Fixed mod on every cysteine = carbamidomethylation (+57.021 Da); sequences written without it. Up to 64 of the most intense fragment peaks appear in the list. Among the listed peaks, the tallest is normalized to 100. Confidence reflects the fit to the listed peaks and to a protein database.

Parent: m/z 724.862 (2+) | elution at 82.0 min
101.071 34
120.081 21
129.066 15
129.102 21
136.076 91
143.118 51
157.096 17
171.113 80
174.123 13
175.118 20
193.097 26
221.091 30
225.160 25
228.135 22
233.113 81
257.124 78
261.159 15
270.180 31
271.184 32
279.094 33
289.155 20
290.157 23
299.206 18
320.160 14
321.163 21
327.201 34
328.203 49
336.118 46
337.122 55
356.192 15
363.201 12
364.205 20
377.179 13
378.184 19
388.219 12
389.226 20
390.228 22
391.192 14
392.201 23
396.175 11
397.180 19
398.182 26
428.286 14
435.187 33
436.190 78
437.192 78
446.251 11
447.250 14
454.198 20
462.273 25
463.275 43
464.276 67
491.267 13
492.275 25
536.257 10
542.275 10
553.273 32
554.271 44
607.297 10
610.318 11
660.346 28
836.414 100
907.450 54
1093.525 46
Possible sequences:
1. AGQVWAPEGSTAFK: fairly confident, 90%
PTMs: none; Monoisotopic mass: 1447.7096 Da; Explained intensity: 20%; Protein: Alpha-1,2-mannosyltransferase ALG9 (Alg9, Q8VDI9); Residues: 50-63; Neutral mass: 1447.709 Da; Stretches of unproven order: A1-G2, P7-E8, G9-K14
Peak assignments: 610.318 (y6) | 836.414 (y8) | 907.450 (y9) | 1093.525 (y10) | 129.066 (b2) | 257.124 (b3) | 356.192 (b4) | 542.275 (b5) | 129.102 (y1-H2O) | 101.071 (a2) | 120.081 (immonium F)

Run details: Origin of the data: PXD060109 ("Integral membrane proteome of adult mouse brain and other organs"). The material is from Mus musculus. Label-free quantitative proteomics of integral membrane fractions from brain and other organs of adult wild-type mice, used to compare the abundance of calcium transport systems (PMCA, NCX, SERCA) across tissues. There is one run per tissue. Proteins were digested with trypsin.